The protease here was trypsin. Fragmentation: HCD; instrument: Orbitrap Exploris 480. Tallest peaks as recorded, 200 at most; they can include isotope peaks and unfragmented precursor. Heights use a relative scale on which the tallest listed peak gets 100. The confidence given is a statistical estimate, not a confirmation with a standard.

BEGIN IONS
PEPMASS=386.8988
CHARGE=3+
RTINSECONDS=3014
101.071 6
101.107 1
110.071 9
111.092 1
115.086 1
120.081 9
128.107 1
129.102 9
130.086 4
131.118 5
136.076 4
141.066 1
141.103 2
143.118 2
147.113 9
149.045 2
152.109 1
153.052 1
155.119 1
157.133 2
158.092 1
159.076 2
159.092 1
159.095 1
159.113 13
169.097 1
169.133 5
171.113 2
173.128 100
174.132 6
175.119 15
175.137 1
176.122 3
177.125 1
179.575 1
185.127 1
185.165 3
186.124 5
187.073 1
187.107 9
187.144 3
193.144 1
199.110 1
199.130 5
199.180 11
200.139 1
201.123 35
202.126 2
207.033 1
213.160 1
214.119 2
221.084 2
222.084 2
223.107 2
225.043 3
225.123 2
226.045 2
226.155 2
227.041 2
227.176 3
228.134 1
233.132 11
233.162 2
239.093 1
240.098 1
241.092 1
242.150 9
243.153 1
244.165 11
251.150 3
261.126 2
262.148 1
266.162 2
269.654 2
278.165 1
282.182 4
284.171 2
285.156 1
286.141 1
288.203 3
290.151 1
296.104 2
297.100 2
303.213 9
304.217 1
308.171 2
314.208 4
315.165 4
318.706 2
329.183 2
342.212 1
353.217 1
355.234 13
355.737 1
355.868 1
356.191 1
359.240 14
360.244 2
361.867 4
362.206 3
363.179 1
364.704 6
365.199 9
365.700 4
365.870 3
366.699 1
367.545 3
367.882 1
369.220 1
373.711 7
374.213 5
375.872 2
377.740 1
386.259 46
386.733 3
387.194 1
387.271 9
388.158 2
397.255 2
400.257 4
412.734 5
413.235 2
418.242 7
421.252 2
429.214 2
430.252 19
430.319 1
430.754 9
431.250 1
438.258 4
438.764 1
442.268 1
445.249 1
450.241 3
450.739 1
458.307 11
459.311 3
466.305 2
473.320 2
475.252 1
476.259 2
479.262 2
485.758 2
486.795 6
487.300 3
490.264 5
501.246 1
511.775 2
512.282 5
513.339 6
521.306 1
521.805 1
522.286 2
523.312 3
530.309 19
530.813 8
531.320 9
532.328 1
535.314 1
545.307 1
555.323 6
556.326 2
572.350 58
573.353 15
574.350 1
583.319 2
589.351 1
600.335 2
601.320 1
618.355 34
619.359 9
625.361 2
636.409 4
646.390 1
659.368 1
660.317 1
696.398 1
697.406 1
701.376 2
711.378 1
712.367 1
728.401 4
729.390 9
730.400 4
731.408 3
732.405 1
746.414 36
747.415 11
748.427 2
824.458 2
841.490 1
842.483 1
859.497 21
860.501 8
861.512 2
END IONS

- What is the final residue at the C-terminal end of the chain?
  Lysine (K)

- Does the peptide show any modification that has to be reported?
  No modifications to list.

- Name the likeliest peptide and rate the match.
  VSIIQSIDRK - 0.99

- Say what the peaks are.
  Imm-Q = 101.071, Imm-K = 101.107, y1-18 = 129.102, y1-17 = 130.086, y1 = 147.113, y2^2+ = 152.109, a2 = 159.113, b2-18 = 169.097, b2 = 187.107, y4^2+ = 266.162, b3-18 = 282.182, y2 = 303.213, y2 isotope = 304.217, int(SII) = 314.208, int(IQS) = 329.183, int(IIQ) = 355.234, y6-18^2+ = 364.704, y6-17^2+ = 365.199, y6-17^2+ isotope = 365.700, y6^2+ = 373.711, y6^2+ isotope = 374.213, y3 = 418.242, y7-18^2+ = 421.252, y7^2+ = 430.252, y7^2+ isotope = 430.754, int(SIIQ) = 442.268, y8^2+ = 486.795, y8^2+ isotope = 487.300, y9-18^2+ = 521.306, y9-18^2+ isotope = 521.805, y9^2+ = 530.309, y9^2+ isotope = 530.813, y4 = 531.320, y4 isotope = 532.328, y5 = 618.355, y5 isotope = 619.359, y6-18 = 728.401, y6-17 = 729.390, y6-17 isotope = 730.400, y6-17 2nd isotope = 731.408, y6-17 3rd isotope = 732.405, y6 = 746.414, y6 isotope = 747.415, y7-18 = 841.490, y7 = 859.497, y7 isotope = 860.501
Looks chimeric with: NGIHIIDLHK, charge 3, m/z 387.22; its peaks: y2 = 284.171, b3 = 285.156, y3 = 397.255, y4 = 512.282, y5 = 625.361